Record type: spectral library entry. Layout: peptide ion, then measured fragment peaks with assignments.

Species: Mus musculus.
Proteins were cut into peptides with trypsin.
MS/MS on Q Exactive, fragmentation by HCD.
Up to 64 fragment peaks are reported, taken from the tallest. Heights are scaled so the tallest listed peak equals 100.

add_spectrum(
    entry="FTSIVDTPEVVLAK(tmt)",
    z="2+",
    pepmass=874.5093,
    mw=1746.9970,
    data={103.0548: 6, 110.0718: 13, 120.0812: (100, "imm. F"), 136.0759: 10, 155.1181: 9, 171.0767: (14, "internal TS-H2O"), 173.1287: (41, "internal SI-CO"), 173.1499: 5, 175.1190: 8, 176.1073: 22, 176.1601: 6, 183.1133: (6, "internal SI-H2O"), 183.1494: 6, 185.1652: (9, "internal IV-CO"), 186.1532: 6, 188.1597: 7, 189.0872: (4, "internal TS"), 199.1080: (14, "internal TP"), 201.1237: (29, "internal SI"), 203.1183: 4, 213.1602: (6, "internal IV"), 217.0823: (16, "internal DT"), 219.1490: 8, 221.1288: (31, "a2"), 227.1029: (36, "internal PE"), 230.1705: (84, "intact tag"), 231.1131: (53, "b2-H2O"), 235.1191: 5, 247.1443: 11, 248.1810: 5, 249.1237: (32, "b2"), 266.1504: 4, 273.1237: 8, 282.1817: (7, "internal SIV-H2O"), 284.1607: (20, "internal TSI-H2O"), 298.1396: (8, "internal VDT-H2O"), 300.1346: 73, 300.1924: (5, "internal SIV"), 302.1718: (6, "internal TSI"), 310.1401: 5, 316.1503: (6, "internal VDT"), 318.1452: (90, "b3-H2O"), 326.1712: (31, "internal PEV"), 328.1874: (4, "internal IVD"), 332.1609: 5, 336.1555: (10, "b3"), 346.1401: 6, 376.2762: (84, "y1"), 399.2031: 5, 403.2347: 17, 417.2136: 5, 421.2457: 9, 425.2406: (7, "internal PEVV"), 431.2288: (19, "b4-H2O"), 447.3134: (75, "y2"), 532.3764: 6, 560.3978: (59, "y3"), 586.3035: 8, 659.4662: (46, "y4"), 749.3667: 4, 758.5327: (11, "y5"), 984.6296: (44, "y7"), 1085.6768: (5, "y8"), 1200.7070: (7, "y9")}
)
ID confidence: 0.98

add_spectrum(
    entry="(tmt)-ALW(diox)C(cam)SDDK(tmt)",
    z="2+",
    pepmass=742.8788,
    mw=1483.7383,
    data={100.0974: 1, 100.1038: 2, 101.1007: 2, 102.0555: 2, 110.0718: 6, 136.0759: 2, 157.1330: 1, 158.0928: 1, 158.1176: 1, 159.1331: 1, 173.1501: 3, 174.0553: 2, 175.1191: 4, 175.1565: 4, 176.1599: 6, 186.1532: 5, 188.1600: 10, 229.1661: 2, 230.1705: (100, "intact tag"), 248.1811: 3, 273.2127: (19, "a1"), 301.2076: (39, "b1"), 313.2440: 2, 331.2544: 2, 332.1605: (1, "internal LW(diox)"), 359.2144: 1, 359.2505: (2, "y1-NH3"), 376.2761: (58, "y1"), 386.2967: (7, "a2"), 406.2122: 1, 414.2918: (15, "b2"), 431.3185: 20, 491.3035: (25, "y2"), 561.2733: 2, 604.3652: (5, "a3"), 606.3287: (3, "y3"), 632.3613: (9, "b3"), 649.3887: 1, 674.3571: 2, 693.3622: (5, "y4"), 701.3818: 1, 764.3982: (4, "a4"), 785.3865: 3, 792.3911: (3, "b4"), 851.4308: (2, "a5"), 853.3915: (5, "y5"), 879.4247: (2, "b5"), 922.4675: 1, 994.4513: (12, "b6"), 1054.4346: (7, "y6-NH3"), 1071.4611: (1, "y6"), 1109.4788: (9, "b7"), 1127.4897: 3, 1184.5411: (3, "y7"), 1255.5800: 3, 1309.6000: 3, 1310.6006: 3, 1326.6189: 3, 1327.6227: 12, 1329.6271: 11}
)
ID confidence: 0.90